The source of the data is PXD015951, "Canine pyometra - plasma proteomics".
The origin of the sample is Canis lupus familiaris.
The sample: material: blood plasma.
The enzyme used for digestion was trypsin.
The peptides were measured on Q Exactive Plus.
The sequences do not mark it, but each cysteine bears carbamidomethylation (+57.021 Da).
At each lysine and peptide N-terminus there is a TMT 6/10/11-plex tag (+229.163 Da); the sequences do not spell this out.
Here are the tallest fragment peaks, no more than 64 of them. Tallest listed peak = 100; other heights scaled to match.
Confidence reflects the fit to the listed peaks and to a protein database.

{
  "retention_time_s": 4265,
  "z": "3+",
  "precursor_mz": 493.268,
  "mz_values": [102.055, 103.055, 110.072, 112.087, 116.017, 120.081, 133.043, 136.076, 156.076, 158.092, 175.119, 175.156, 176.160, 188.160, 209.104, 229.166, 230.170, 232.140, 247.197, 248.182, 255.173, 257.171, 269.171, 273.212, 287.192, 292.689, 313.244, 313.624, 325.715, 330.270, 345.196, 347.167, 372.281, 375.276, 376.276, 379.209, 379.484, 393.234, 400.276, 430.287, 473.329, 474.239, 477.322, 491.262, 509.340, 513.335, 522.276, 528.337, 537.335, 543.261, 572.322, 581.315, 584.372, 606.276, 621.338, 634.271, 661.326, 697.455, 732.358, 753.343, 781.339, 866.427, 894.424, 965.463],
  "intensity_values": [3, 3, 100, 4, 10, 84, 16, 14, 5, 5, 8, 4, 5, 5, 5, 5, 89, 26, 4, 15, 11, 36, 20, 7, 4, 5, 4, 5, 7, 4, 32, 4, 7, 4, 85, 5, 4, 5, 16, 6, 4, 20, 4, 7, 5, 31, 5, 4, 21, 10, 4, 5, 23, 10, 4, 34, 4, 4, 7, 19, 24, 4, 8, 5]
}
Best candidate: N[Deamidated]ECFLAHK - 0.99
Mods: deamidation on N1 | Chemical formula: C60[13C]8H106N14[15N]2O18S | Backbone bonds with an ion: 7 of 7 | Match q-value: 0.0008 | Source protein: Albumin (ALB, P49822) | Position in protein: 123-130 | Organism: Canis lupus | Measured neutral mass: 1476.782 Da
Interpreted peaks:
* 110.072 = Imm-H
* 230.170 = intact tag
* 376.276 = y1+
* 120.081 = Imm-F
* 257.171 = y2++
* 634.271 = b3+
* 345.196 = b1+
* 513.335 = y2+
* 781.339 = b4+
* 584.372 = y3+
* 474.239 = b2+
* 753.343 = a4+
* 133.043 = Imm-C(cam)
* 606.276 = a3+
* 894.424 = b5+
* 965.463 = b6+
* 209.104 = internal-AH
* 292.689 = y3++
* 866.427 = a5+
* 697.455 = y4+
* 102.055 = Imm-E